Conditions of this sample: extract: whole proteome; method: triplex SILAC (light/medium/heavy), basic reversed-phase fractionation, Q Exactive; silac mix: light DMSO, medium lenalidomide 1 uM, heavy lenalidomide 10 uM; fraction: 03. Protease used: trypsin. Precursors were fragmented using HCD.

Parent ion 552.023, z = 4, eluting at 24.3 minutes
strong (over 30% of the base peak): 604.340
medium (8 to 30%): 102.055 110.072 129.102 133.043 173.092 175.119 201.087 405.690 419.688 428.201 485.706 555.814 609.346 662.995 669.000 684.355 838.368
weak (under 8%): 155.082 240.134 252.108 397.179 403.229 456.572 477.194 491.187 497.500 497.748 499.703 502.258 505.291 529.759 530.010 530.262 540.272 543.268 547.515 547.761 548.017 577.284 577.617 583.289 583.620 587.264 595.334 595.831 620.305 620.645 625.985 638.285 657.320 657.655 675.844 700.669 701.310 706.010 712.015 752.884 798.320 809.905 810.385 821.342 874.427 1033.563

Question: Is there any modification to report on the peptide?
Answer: Yes. Reportable: carbamidomethylation on C8.

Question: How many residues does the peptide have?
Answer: Residue count: 18.

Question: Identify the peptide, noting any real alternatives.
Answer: AEEKENHC(+57.02)PTMLRPLSHR
Confidence: 99%

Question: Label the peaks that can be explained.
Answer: Imm-E 102.055; Imm-H 110.072; Imm-C(cam) 133.043; a_2 173.092; y_1 175.119; b_2 201.087; int NH 252.108; y_10+++ 403.229; b_7++ 419.688; y_11+++ 456.572; b_8-NH3++ 491.187; b_8++ 499.703; y_12+++ 502.258; y_8++ 505.291; y_13+++ 540.272; p-H2O++++ 547.515; p-NH3++++ 547.761; p-NH3++++ iso1 548.017; y_9++ 555.814; y_14+++ 583.289; y_14+++ iso1 583.620; b_5 587.264; y_10-H2O++ 595.334; y_10-NH3++ 595.831; y_10++ 604.340; y_5 609.346; y_15+++ 625.985; y_16+++ 669.000; y_11-NH3++ 675.844; y_11++ 684.355; b_6 701.310; y_17+++ 712.015; y_12++ 752.884; y_13++ 809.905; b_7-NH3 821.342; b_7 838.368; y_14++ 874.427

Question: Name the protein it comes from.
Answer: Kinesin-like protein KIF22 (KIF22, Q14807), residues 501 to 518.

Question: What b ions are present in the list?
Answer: b2, b5, b6, b7 and b8.

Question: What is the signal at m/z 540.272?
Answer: The peak at m/z 540.272 is y_13+++: the last 13 residues (NHCPTMLRPLSHR), charge 3+.